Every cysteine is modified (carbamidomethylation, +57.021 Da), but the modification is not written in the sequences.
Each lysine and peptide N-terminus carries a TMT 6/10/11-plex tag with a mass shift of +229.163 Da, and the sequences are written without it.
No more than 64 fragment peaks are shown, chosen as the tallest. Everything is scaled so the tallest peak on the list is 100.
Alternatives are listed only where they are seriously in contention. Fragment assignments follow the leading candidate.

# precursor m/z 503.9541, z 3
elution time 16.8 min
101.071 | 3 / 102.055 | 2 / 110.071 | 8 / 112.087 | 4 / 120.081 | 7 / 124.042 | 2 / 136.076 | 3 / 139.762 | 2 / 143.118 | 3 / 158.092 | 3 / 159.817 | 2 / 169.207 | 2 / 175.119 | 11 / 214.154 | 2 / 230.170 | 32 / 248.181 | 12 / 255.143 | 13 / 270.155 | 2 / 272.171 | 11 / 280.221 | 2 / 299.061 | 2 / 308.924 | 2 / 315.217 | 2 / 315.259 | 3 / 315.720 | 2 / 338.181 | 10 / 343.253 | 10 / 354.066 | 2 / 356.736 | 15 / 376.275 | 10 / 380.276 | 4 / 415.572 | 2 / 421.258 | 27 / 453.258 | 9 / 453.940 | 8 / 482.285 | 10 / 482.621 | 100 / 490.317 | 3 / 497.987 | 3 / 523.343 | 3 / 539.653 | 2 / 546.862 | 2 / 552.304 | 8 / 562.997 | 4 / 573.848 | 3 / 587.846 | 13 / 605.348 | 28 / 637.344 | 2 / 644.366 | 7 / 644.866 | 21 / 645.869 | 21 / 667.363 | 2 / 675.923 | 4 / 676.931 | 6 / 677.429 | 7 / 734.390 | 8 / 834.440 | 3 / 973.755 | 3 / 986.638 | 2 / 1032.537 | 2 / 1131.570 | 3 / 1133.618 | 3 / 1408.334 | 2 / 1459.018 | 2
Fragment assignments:
| m/z | ion |
|---|---|
| 482.621 | prec-CH4SO+++ |
| 230.170 | intact tag |
| 605.348 | b3 |
| 421.258 | y5-CH4SO++ |
| 255.143 | y2-NH3 |
| 175.119 | y1 |
| 272.171 | y2 |
| 343.253 | b1 |
| 453.258 | y5++ |
| 734.390 | b4 |
| 120.081 | immonium F |
| 112.087 | immonium R-NH3 |
| 490.317 | b2 |
| 158.092 | y1-NH3 |
| 315.259 | a1 |
| 102.055 | immonium E |
| 315.217 | y3++ |
Proposed peptide: LFDEM[Oxidation]KPR
Probability correct: 99%
Other contenders: none close
Formula: C62[13C]8H114N14[15N]2O18S | Monoisotopic mass: 1508.8427 Da | Share of listed intensity explained: 53% | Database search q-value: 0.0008 | From protein: NADPH-dependent 7-cyano-7-deazaguanine reductase (queF, A0A222ET36) | Order not fixed by the main ion series: none

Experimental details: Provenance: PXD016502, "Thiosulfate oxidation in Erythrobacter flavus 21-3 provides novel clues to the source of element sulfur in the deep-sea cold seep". Sample source (organism): Qipengyuania flava. Protein cleavage by trypsin. Tandem mass spectra were obtained on Q Exactive Plus by means of HCD fragmentation.